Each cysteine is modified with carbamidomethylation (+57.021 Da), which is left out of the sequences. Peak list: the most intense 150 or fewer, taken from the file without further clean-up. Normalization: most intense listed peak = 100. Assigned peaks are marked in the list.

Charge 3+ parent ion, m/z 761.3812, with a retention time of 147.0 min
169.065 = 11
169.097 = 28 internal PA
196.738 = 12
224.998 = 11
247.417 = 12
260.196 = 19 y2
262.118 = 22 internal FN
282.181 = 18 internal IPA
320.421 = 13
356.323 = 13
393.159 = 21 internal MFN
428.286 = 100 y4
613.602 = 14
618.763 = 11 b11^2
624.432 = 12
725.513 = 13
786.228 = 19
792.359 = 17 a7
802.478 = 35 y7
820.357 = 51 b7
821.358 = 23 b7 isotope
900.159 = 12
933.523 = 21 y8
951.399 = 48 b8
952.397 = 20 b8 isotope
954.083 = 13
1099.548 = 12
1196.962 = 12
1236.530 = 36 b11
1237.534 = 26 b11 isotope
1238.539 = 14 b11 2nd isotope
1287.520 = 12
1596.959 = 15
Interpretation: NRDGFTEMLGDLMFNIPAIK, probability 90%
Monoisotopic mass: 2281.1235 Da; Measured neutral mass: 2281.122 Da; Residues whose order the peaks leave open: N1-E7, L9-D11, F14-I16, P17-A18, I19-K20

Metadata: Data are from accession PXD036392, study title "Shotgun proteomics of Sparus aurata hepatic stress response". Species sampled: Sparus aurata. The sample: material: liver; trial: overcrowding; time: 54 days. Protease for the digest: trypsin. Instrument of acquisition: Q Exactive.